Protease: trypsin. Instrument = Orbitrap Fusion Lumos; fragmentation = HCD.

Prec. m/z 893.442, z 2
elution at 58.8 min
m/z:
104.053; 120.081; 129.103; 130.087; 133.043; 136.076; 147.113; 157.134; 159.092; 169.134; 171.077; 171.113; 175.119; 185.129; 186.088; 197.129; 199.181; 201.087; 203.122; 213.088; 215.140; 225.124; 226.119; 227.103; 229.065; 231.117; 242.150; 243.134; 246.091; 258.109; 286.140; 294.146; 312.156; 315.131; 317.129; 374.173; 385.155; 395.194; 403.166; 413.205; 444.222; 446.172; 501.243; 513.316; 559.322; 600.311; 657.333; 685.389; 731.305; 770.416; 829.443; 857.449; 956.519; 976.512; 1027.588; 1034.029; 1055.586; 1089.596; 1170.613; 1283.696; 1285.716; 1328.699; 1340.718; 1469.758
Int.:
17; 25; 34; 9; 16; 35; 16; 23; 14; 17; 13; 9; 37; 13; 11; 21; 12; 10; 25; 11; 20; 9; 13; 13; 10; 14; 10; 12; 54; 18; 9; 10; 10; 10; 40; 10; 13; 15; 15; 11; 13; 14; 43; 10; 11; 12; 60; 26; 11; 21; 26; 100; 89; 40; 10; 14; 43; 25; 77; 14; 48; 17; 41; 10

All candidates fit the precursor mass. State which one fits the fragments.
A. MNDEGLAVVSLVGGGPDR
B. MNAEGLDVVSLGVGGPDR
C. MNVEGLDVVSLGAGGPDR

MNAEGLDVVSLGVGGPDR, candidate B. Matched b and y ions: 10 for A, 17 for B and 4 for C.

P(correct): 99%
Ion assignments:
M immonium 104.05
internal GL 171.11
y1 175.12
internal NA 186.09
internal AE 201.09
internal PD 213.09
b2-NH3 229.07
b2 246.09
internal AEG 258.11
internal GLD 286.14
internal NAE 315.13
b3 317.13
y4 444.22
b4 446.17
y5 501.24
y6 600.31
y7 657.33
b7 731.31
y8 770.42
y9 857.45
y10 956.52
y11 1055.59
y12 1170.61
y13 1283.70
y14 1340.72
y15 1469.76